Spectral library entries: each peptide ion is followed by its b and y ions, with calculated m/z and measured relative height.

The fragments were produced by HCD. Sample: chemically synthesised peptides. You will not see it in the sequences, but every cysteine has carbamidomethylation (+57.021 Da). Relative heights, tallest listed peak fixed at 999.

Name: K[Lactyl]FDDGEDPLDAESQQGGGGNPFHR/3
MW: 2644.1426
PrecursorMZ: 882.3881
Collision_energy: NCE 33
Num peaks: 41
175.12 388 y1
278.65 28 y4²⁺
312.18 238 y2
348.19 269 b2
392.70 35 y7²⁺
421.21 29 y8²⁺
449.72 96 y9²⁺
459.25 61 y3
463.22 301 b3
488.70 90 b8²⁺
556.30 548 y4
578.25 150 b4
621.29 70 y12²⁺
670.34 71 y5
721.33 89 y14²⁺
727.36 136 y6
746.31 49 b13²⁺
764.31 103 b6
778.85 96 y15²⁺
784.38 179 y7
841.41 276 y8
879.34 371 b7
883.91 539 y17²⁺
898.43 999 y9
941.43 102 y18²⁺
1005.95 35 y19²⁺
1026.49 604 y10
1034.46 102 y20²⁺
1089.47 72 b9
1091.97 42 y21²⁺
1149.49 122 y22²⁺
1154.54 232 y11
1204.50 50 b10
1223.02 52 y23²⁺
1241.58 462 y12
1275.54 37 b11
1370.62 203 y13
1441.66 189 y14
1556.68 156 y15
1669.77 40 y16
1766.82 44 y17

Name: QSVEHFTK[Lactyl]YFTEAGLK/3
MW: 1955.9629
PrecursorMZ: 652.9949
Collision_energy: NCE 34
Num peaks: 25
147.11 389 y1
159.11 17 y3²⁺
216.10 56 b2
260.20 97 y2
315.17 22 b3
317.22 241 y3
388.26 502 y4
464.74 21 y8²⁺
515.25 31 b8²⁺
517.30 260 y5
564.80 56 y9²⁺
581.27 44 b5
618.35 874 y6
728.34 33 b6
757.39 109 y12²⁺
765.41 999 y7
785.36 101 b12²⁺
829.38 532 b7
914.96 51 y15²⁺
928.48 899 y8
1029.50 65 b8
1128.59 190 y9
1192.56 27 b9
1229.64 172 y10
1376.71 116 y11

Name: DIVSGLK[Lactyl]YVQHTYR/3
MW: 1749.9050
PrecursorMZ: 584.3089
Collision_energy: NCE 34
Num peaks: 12
175.12 999 y1
229.12 600 b2
439.23 231 y3
576.29 502 y4
583.80 376 y8²⁺
668.85 119 y10²⁺
704.35 285 y5
712.37 283 y11²⁺
761.90 98 y12²⁺
803.42 434 y6
966.48 838 y7
1166.60 153 y8

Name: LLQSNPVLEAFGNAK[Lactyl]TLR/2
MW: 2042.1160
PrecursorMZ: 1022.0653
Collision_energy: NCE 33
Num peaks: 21
175.12 138 y1
227.18 153 b2
288.20 47 y2
355.23 151 b3
389.25 70 y3
442.27 39 b4
556.31 67 b5
589.37 56 y4
660.40 66 y5
744.41 32 y13²⁺
752.43 26 b7
774.45 55 y6
831.47 303 y7
978.54 335 y8
1049.57 508 y9
1178.62 557 y10
1291.70 511 y11
1390.77 101 y12
1487.82 999 y13
1601.86 84 y14
1688.90 174 y15

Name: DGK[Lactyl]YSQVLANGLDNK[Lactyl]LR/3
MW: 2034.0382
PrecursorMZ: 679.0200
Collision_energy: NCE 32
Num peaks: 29
173.06 17 b2
175.12 903 y1
187.09 36 b3²⁺
288.20 290 y2
373.17 963 b3
376.17 93 b6²⁺
425.70 135 b7²⁺
444.25 151 y7²⁺
488.32 243 y3
501.27 200 y8²⁺
517.76 42 b9²⁺
536.24 207 b4
574.78 31 b10²⁺
593.33 48 y10²⁺
602.36 561 y4
603.29 44 b11²⁺
623.27 92 b5
717.39 999 y5
751.33 210 b6
830.47 160 y6
850.39 492 b7
887.49 545 y7
963.48 98 b8
1001.54 539 y8
1072.57 491 y9
1185.66 146 y10
1205.58 18 b11
1284.73 48 y11
1433.69 16 b13

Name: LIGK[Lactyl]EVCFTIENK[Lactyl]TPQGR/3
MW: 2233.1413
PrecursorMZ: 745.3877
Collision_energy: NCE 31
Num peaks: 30
175.12 137 y1
227.18 144 b2
229.13 218 y4²⁺
232.14 114 y2
279.65 42 y5²⁺
284.20 36 b3
356.72 15 b6²⁺
360.20 37 y3
379.71 13 y6²⁺
436.73 10 b7²⁺
436.73 49 y7²⁺
457.25 999 y4
484.31 78 b4
558.30 713 y5
560.79 16 b9²⁺
613.36 89 b5
681.85 7 y11²⁺
712.42 164 b6
738.87 5 b12²⁺
758.42 218 y6
761.87 9 y12²⁺
811.40 17 y13²⁺
838.93 201 b13²⁺
872.46 490 y7
975.98 32 y15²⁺
1001.50 450 y8
1030.52 6 b17²⁺
1114.59 133 y9
1215.63 46 y10
1362.70 9 y11

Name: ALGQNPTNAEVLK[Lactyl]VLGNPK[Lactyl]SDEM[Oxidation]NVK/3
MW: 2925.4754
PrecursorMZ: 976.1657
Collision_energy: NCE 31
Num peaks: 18
147.11 764 y1
185.13 260 b2
242.15 67 b3
246.18 186 y2
360.22 827 y3
370.21 126 b4
484.25 999 b5
519.74 94 y8²⁺
568.27 51 y9²⁺
682.35 32 b7
704.88 110 b13²⁺
796.39 426 b8
838.36 53 y7
867.43 327 b9
996.47 386 b10
1095.54 438 b11
1208.63 263 b12
1408.74 247 b13

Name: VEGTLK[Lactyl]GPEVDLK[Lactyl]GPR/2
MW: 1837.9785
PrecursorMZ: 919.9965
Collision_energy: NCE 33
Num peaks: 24
175.12 106 y1
229.12 94 b2
272.17 19 y2
286.14 33 b3
329.19 70 y3
387.19 69 b4
500.27 39 b5
529.31 32 y4
541.79 20 b10²⁺
541.80 20 y9²⁺
642.39 133 y5
670.36 33 y11²⁺
700.39 16 b6
757.41 63 b7
757.42 63 y6
856.49 68 y7
985.53 30 y8
1082.57 384 b10
1082.58 384 y9
1139.61 999 y10
1310.68 16 b12
1339.72 377 y11
1452.81 83 y12
1610.87 24 y14

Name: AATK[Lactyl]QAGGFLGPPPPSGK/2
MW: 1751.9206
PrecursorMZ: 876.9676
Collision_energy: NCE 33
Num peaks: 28
143.08 79 b2
147.11 23 y1
204.13 73 y2
244.13 37 b3
291.17 54 y3
388.22 240 y4
444.25 51 b4
485.27 626 y5
509.27 14 b10²⁺
527.29 14 y11²⁺
572.30 61 b5
582.32 716 y6
643.34 50 b6
655.35 19 y14²⁺
679.38 999 y7
736.40 640 y8
757.38 29 b8
849.48 230 y9
904.45 31 b9
996.55 88 y10
1017.54 22 b10
1053.57 155 y11
1074.56 43 b11
1110.59 522 y12
1171.61 12 b12
1181.63 481 y13
1309.69 167 y14
1509.81 18 y15

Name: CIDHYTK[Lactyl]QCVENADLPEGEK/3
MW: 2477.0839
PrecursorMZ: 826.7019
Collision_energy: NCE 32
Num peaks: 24
147.11 999 y1
167.09 27 y3²⁺
274.12 116 b2
333.18 927 y3
389.15 137 b3
395.66 76 b6²⁺
462.22 26 y4
526.21 179 b4
559.27 929 y5
672.36 847 y6
680.81 186 y12²⁺
744.84 659 y13²⁺
787.38 527 y7
844.89 287 y14²⁺
846.36 72 b13²⁺
858.42 379 y8
903.87 78 b14²⁺
972.46 550 y9
1101.51 525 y10
1102.99 136 y18²⁺
1200.57 260 y11
1278.52 145 b9
1360.60 92 y12
1488.66 26 y13

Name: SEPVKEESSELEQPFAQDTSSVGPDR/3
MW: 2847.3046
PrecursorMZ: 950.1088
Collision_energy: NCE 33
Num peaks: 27
175.12 212 y1
217.08 200 b2
314.13 40 b3
387.20 44 y3
413.20 33 b4
443.71 95 b8²⁺
444.22 447 y4
487.23 54 b9²⁺
543.29 102 y5
630.32 117 y6
670.34 93 b6
688.83 146 y13²⁺
717.35 120 y7
785.37 121 b14²⁺
799.38 77 b7
818.40 521 y8
886.42 148 b8
933.43 460 y9
1061.49 365 y10
1102.49 203 b10
1132.52 445 y11
1215.57 97 b11
1279.59 241 y12
1344.62 81 b12
1376.64 999 y13
1472.68 134 b13
1504.70 109 y14

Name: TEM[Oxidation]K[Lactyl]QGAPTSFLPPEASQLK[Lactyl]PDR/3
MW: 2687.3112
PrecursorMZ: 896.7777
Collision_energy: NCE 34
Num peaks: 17
175.12 309 y1
231.10 28 b2
387.20 318 y3
578.25 51 b4
587.31 151 y4
606.81 177 y10²⁺
655.34 833 y11²⁺
700.40 102 y5
706.31 91 b5
834.37 278 b7
915.49 108 y7
986.53 136 y8
1115.57 105 y9
1212.62 340 y10
1266.57 48 b11
1309.67 999 y11
1422.76 39 y12